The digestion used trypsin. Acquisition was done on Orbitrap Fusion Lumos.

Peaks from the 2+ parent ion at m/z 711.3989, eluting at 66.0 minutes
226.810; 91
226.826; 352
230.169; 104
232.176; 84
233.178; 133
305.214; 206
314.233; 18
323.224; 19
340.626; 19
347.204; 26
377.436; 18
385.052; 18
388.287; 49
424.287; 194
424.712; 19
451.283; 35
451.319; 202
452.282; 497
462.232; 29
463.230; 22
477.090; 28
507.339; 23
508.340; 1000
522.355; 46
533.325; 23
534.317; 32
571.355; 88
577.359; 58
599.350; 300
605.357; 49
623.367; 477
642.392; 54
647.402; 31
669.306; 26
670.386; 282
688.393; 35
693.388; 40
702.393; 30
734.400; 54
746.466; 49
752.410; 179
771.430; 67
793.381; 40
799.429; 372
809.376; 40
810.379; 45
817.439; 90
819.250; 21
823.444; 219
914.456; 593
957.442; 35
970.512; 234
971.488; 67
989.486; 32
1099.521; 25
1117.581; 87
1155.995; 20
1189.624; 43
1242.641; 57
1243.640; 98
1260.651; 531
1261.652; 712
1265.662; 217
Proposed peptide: (tmtpro)-FFAEN(deam)GK(tmtpro) (confidence 99%)
Formula: C54[13C]14H102N10[15N]4O18; Error: -1.1 ppm; Explained intensity: 59%; Bond coverage: 6 of 6; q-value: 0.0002; Order not shown by the fragments: none
Interpreted peaks:
y1 451.319
y2 508.340
y3 623.367
y4 752.410
y5 823.444
y6 970.512
b1 452.282
b2 599.350
b3 670.386
b4 799.429
b5 914.456
y3-H2O 605.357
y4-H2O 734.400
a1 424.287
a2 571.355
a3 642.392
a4 771.430
parent-H2O^2 702.393
tag ion 305.214